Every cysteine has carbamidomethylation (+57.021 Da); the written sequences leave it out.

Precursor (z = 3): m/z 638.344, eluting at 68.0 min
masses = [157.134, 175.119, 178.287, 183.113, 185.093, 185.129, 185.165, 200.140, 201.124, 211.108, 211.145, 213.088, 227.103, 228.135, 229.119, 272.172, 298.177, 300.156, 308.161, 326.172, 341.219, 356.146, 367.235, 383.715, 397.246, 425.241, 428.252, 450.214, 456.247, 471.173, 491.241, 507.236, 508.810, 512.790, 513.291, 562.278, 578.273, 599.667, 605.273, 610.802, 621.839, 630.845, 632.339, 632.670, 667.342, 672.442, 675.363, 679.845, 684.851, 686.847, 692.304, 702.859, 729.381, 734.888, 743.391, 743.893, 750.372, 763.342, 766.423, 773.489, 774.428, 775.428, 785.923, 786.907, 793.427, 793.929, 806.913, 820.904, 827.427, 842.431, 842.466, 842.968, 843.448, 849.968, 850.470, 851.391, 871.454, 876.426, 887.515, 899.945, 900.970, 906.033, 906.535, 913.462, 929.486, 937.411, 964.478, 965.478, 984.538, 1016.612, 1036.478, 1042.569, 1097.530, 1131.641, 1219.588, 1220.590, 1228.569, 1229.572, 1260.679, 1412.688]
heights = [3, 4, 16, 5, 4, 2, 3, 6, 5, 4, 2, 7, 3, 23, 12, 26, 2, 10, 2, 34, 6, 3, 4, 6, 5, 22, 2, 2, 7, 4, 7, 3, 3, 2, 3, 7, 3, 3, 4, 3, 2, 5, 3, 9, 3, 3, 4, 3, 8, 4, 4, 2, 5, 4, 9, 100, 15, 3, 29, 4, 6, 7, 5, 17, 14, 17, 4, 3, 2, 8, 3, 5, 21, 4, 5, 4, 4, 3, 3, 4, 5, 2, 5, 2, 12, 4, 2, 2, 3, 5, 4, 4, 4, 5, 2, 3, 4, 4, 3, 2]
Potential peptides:
1. LNLSLDSQLYPQISGHK (99%)
Formula: C85H137N23O27 | Calculated monoisotopic mass: 1912.0054 Da | Backbone bonds with an ion: 8 of 16 | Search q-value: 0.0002 | Protein's organism: Escherichia coli
Assigned peaks: 200.140 is a2 | 211.108 is b2-NH3 | 228.135 is b2 | 341.219 is b3 | 383.715 is y7++ | 428.252 is b4 | 632.339 is parent-H2O+++ | 632.670 is parent-NH3+++ | 686.847 is y12++ | 743.391 is b7 | 766.423 is y7 | 786.907 is y14++ | 843.448 is y15++ | 871.454 is b8 | 929.486 is y8 | 984.538 is b9 | 1042.569 is y9

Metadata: The specimen is from Escherichia coli. Recorded for this sample: fraction: peptide SEC fraction 9. The protease here was trypsin. Peptides were fragmented with HCD and the spectra were recorded on Orbitrap Fusion Lumos.